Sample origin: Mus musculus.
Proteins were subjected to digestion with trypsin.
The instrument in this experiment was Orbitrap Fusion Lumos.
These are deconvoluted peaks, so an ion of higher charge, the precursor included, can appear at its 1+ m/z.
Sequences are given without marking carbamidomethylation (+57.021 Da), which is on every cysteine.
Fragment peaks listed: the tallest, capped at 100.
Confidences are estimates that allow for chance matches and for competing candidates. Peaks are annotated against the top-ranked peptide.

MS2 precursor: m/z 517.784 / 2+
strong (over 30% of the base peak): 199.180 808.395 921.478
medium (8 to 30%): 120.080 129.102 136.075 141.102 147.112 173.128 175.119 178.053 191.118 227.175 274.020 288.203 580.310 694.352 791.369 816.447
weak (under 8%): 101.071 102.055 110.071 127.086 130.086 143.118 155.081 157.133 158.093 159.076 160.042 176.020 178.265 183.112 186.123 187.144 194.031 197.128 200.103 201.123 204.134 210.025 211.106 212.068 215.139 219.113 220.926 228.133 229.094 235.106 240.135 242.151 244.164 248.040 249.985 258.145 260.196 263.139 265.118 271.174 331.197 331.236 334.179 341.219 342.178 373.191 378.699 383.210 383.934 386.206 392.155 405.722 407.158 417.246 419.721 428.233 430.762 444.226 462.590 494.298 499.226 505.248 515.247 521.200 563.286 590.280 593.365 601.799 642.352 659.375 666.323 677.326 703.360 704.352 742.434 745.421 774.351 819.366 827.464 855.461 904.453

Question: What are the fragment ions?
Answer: y(1)+ at 175.119, y(2)+ at 288.203, y(3)+ at 417.246, y(4)+ at 580.310, y(5)+ at 694.352, y(6)+ at 808.395, y(7)+ at 921.478, b(2)+ at 227.175, b(3)+ at 341.219, y(1)-NH3+ at 158.093, y(2)-NH3+ at 271.174, y(4)-NH3+ at 563.286, y(5)-NH3+ at 677.326, y(6)-NH3+ at 791.369, y(7)-NH3+ at 904.453, a(2)+ at 199.180, internal-LN at 228.133, internal-NN at 229.094, internal-LNN at 342.178, internal-NNY at 392.155, internal-NYE at 407.158, internal-NNYE at 521.200, imm(E) at 102.055, imm(Y) at 136.075

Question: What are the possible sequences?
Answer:
  ILNNYEIR | 0.99

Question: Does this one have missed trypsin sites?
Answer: No, none.

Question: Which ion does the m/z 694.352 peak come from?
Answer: It is y(5)+ at m/z 694.352: the last 5 residues (NYEIR), charge 1+.